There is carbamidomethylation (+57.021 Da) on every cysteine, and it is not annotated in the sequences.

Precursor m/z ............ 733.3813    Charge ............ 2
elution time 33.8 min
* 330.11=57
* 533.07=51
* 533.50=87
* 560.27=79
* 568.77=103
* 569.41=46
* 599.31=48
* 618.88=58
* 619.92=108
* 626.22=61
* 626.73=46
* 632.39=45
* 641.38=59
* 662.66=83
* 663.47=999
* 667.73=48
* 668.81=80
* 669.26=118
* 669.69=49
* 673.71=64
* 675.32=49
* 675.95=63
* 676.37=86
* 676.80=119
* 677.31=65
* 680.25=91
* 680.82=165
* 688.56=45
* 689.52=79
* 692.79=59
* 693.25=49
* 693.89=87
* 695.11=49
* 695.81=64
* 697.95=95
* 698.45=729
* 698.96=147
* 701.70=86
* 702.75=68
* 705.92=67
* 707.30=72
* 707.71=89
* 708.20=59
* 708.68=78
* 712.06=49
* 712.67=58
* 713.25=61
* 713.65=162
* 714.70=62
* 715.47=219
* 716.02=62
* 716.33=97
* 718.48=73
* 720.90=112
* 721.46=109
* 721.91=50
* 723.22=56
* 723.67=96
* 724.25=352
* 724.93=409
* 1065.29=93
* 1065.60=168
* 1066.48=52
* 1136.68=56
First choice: LTDAPNYESLKSK [90%]
Chemical formula: C64H104N16O23
Theoretical neutral mass: 1464.7460 Da
Precursor mass error: +1.4 ppm
Matched intensity: 14%
Cleavages seen: 3 of 12
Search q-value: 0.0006
Neutral mass: 1464.748 Da
What each peak is:
mz,ion
1065.60,y9
533.50,y9(2+)
1136.68,y10 +A
568.77,y10(2+)
676.80,y12(2+) +TD
330.11,b3 +LTD
724.25,precursor-H2O(2+)
1066.48,y9+i

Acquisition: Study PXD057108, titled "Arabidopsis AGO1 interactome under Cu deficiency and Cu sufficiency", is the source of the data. Sample organism: Arabidopsis thaliana. The sample: strain: Col-0; material: seedlings; time: 12 days growth; extract: Strep-Tactin affinity purification of TST-AGO1 complexes. Protease for the digest: trypsin. The measurements used Orbitrap Fusion as the mass spectrometer and CID for fragmentation. Expect fragment mass errors of up to 0.5 m/z.